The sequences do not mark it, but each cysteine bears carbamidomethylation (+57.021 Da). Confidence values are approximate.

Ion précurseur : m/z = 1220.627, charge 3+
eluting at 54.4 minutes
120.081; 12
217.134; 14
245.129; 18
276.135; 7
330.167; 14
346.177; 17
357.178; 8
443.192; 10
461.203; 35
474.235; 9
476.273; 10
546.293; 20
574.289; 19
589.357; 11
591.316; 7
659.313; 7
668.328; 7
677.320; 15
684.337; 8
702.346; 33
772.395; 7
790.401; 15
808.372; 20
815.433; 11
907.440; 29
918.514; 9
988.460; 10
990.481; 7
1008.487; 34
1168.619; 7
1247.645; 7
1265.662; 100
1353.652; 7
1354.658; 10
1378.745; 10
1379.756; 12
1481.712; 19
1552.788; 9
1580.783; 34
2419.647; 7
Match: NNQNSIHVTPTFQVPFTDLQIPSYTLDLSEIK [0.90]
PTMs: none | Matched intensity: 82% | Cleavages seen: 12 of 31 | Precursor neutral mass: 3658.859 Da | Residues the ladder does not order: N1-H7, P10-F12, P15-Q20, S23-Y24, T25-D27, S29-K32
Fragment assignments:
* 476.27 = y4
* 589.36 = y5 +L
* 918.51 = y8 +TLD
* 1168.62 = y10 +SY
* 1265.66 = y11 +P
* 1378.75 = y12 +I
* 808.37 = b7
* 907.44 = b8 +V
* 1008.49 = b9 +T
* 1353.65 = b12 +PTF
* 1481.71 = b13 +Q
* 1580.78 = b14 +V
* 1247.65 = y11-18
* 990.48 = b9-18
* 668.33 = b12-18^2+
* 1552.79 = a14
* 217.13 = internal-PF-28
* 245.13 = internal-PF
* 276.14 = internal-FQ
* 330.17 = internal-TDL
* 346.18 = internal-PTF
* 357.18 = internal-DLQ
* 461.20 = internal-PFTD
* 474.24 = internal-PTFQ
* 574.29 = internal-PFTDL
* 702.35 = internal-PFTDLQ
* 120.08 = imm. F
* 1354.66 = b12 isotope
* 1379.76 = y12 isotope

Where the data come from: The proteins underwent trypsin digestion. The data come from Q Exactive.